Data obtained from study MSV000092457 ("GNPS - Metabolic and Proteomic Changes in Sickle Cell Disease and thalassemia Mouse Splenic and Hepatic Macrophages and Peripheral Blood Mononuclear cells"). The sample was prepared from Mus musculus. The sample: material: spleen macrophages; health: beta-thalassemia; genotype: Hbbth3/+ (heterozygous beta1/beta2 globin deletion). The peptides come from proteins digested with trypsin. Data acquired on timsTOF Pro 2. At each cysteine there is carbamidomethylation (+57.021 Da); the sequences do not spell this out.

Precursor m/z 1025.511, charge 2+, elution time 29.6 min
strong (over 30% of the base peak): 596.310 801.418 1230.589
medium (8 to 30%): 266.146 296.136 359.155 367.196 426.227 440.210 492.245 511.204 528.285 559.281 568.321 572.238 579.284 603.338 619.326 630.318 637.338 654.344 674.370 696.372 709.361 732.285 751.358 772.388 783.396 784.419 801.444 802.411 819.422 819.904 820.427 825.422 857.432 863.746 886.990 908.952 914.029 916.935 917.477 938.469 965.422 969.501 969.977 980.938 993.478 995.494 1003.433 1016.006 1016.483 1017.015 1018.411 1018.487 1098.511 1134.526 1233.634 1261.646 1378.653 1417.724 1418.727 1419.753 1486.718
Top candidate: IPSNFVNPEDLDIPGHASK (90%)
Molecular formula: C91H140N24O30; Calculated mass: 2049.0167 Da; Source protein: Tyrosine-protein phosphatase non-receptor type 7 (Ptpn7, Q8BUM3); Protein positions: 104-122; Taxon: Mus musculus; Observed mass: 2049.007 Da
Assignments:
- 596.31: y6
- 559.28: b5
- 579.28: y6-NH3
- 819.90: y15^2
- 1017.02: precursor-NH3^2
- 1016.48: precursor-H2O^2
- 772.39: b7
- 908.95: b17^2